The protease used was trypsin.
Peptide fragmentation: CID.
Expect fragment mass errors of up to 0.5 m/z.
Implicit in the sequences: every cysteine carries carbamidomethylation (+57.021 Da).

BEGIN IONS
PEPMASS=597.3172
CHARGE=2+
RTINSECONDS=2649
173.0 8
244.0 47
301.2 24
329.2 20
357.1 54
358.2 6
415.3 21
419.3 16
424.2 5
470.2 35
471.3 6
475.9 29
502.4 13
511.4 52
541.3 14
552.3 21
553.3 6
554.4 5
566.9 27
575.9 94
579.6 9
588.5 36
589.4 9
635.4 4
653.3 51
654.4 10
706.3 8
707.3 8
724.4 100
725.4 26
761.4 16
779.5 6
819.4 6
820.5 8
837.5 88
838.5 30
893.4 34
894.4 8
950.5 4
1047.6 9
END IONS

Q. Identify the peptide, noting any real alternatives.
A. [+43.0058]-EAIIATHNPGK
Estimated confidence: 90%

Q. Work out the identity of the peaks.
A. 173.0 (b1), 244.0 (b2), 301.2 (y3), 329.2 (a3), 357.1 (b3), 358.2 (b3 iso1), 415.3 (y4), 419.3 (y8++), 470.2 (b4), 471.3 (b4 iso1), 475.9 (y9++), 502.4 (y10-H2O++), 511.4 (y10++), 541.3 (b5), 552.3 (y5), 553.3 (y5 iso1), 588.5 (precursor-H2O++), 635.4 (y6-H2O), 653.3 (y6), 654.4 (y6 iso1), 706.3 (y7-H2O), 707.3 (y7-NH3), 724.4 (y7), 725.4 (y7 iso1), 761.4 (b7-H2O), 779.5 (b7), 819.4 (y8-H2O), 820.5 (y8-NH3), 837.5 (y8), 838.5 (y8 iso1), 893.4 (b8), 894.4 (b8 iso1), 950.5 (y9), 1047.6 (b10)

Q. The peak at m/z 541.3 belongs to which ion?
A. The signal at m/z 541.3 corresponds to b5, namely the first 5 residues (EAIIA), charge 1+.

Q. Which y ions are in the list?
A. y3, y4, y5, y6, y7, y8, y9 and y10.

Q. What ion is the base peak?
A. m/z 724.4 = y7; the last 7 residues (ATHNPGK), charge 1+.